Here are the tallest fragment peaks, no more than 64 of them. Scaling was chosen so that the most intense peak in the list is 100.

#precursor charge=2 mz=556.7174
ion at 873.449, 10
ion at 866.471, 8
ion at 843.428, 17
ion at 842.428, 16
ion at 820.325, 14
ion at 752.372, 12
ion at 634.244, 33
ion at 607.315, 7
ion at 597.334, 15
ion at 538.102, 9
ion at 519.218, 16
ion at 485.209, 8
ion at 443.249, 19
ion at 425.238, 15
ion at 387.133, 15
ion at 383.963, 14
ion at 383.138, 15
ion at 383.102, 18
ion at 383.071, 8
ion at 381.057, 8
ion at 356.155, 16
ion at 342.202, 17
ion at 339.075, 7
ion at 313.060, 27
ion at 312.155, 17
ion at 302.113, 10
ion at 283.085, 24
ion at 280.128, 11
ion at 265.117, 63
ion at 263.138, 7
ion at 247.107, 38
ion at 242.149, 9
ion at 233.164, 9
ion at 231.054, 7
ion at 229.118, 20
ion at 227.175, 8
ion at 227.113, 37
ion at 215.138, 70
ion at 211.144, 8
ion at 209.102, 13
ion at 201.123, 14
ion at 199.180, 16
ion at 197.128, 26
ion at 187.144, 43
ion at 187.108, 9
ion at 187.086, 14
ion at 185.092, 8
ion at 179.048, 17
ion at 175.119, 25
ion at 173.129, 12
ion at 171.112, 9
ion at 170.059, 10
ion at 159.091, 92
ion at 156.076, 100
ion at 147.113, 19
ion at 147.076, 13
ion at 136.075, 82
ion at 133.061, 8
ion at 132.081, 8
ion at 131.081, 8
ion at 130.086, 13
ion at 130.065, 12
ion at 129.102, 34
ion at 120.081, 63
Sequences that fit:
1. EYWDYEAH: 99%
Elemental formula: C52H61N11O17
Calculated mass: 1111.4247 Da
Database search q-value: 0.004
Source protein: Casein kinase II subunit alpha' (CSNK2A2, P19784)
Species: Homo sapiens
Termini: one end was not made by the enzyme
Annotation:
156.076 → y1
227.113 → y2
356.155 → y3
519.218 → y4
634.244 → y5
820.325 → y6
209.102 → y2-18
265.117 → a2
136.075 → Y immonium
159.091 → W immonium

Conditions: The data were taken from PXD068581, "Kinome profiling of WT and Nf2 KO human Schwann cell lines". The sample originates from Homo sapiens. Experimental condition: strain: hTERT ipn02.3 2lambda Schwann cell line; material: cultured Schwann cells; genotype: NF2 knockout; clone: NF2 knockout clone 3; medium: DMEM with 10% fetal bovine serum; extract: multiplexed kinase inhibitor bead (MIB) enrichment. Proteins were subjected to digestion with trypsin. Spectra from Q Exactive HF, fragmentation method HCD.